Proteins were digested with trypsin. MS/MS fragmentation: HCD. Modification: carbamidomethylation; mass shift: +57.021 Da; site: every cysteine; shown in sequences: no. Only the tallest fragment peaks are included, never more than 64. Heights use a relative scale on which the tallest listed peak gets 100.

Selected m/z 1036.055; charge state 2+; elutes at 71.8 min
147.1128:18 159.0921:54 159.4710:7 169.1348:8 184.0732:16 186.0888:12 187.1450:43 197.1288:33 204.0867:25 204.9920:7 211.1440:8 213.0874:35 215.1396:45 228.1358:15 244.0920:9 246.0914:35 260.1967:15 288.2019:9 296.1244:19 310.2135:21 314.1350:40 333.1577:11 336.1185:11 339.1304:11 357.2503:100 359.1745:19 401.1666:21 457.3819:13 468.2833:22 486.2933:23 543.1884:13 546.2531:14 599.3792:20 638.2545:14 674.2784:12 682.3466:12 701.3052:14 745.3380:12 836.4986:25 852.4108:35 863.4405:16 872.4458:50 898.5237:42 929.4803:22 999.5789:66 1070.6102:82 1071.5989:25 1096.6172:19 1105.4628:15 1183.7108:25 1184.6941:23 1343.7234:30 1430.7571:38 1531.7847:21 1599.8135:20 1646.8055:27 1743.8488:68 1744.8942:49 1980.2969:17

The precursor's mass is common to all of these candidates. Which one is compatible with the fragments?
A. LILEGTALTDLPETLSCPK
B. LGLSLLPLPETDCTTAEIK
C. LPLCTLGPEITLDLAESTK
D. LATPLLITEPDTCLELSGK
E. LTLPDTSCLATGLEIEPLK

It is E, LTLPDTSCLATGLEIEPLK. Compare the matched b and y ions: 1 for A, 2 for B, 2 for C, 1 for D and 12 for E.

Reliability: firm, 99%
Peak annotations: 357.2503 y3, 1070.6102 y10, 999.5789 y9, 872.4458 y16++, 215.1396 b2, 187.1450 a2, 898.5237 y8, 314.1350 internal PDT, 1430.7571 y13, 213.0874 internal PD, 197.1288 b2-H2O, 1343.7234 y12, 486.2933 y4, 468.2833 y4-H2O, 310.2135 b3-H2O, 401.1666 internal PDTS, 599.3792 y5, 296.1244 internal PDT-H2O, 147.1128 y1, 863.4405 y16-H2O++, 260.1967 y2, 674.2784 internal PDTSCL, 211.1440 internal LP